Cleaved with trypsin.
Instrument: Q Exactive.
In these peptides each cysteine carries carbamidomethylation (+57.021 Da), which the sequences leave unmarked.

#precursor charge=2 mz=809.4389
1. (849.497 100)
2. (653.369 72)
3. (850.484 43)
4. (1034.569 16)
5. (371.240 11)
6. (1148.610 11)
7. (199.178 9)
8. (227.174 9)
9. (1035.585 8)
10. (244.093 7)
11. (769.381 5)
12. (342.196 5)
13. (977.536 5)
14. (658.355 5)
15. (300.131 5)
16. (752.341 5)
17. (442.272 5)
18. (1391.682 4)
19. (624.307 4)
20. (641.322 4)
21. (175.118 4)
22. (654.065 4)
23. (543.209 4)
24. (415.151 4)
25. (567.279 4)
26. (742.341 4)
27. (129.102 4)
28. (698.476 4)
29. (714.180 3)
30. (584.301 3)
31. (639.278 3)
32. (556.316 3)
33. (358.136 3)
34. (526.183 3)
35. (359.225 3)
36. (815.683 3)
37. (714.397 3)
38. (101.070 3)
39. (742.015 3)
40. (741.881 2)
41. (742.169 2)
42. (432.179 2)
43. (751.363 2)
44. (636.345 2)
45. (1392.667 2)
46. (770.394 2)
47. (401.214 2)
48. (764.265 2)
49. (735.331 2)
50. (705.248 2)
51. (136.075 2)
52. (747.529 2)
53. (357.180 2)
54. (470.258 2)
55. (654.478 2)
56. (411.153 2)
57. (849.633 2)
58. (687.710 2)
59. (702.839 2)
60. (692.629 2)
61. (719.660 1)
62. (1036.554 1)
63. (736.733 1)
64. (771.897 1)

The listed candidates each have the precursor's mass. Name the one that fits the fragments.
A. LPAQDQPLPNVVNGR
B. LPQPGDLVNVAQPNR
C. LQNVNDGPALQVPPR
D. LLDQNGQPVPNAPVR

Answer: D
The b and y ion matches total 2 for A, 1 for B, 1 for C and 16 for D.

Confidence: 99%
Matched peaks:
175.118: y1
371.240: y3
442.272: y4
556.316: y5
653.369: y6
849.497: y8
977.536: y9
1034.569: y10
1148.610: y11
1391.682: y13
227.174: b2
342.196: b3
470.258: b4
584.301: b5
641.322: b6
769.381: b7
636.345: y6-NH3
567.279: b5-NH3
751.363: b7-H2O
199.178: a2
244.093: DQ internal
300.131: QNG internal
358.136: DQN internal
415.151: DQNG internal
101.070: Q immonium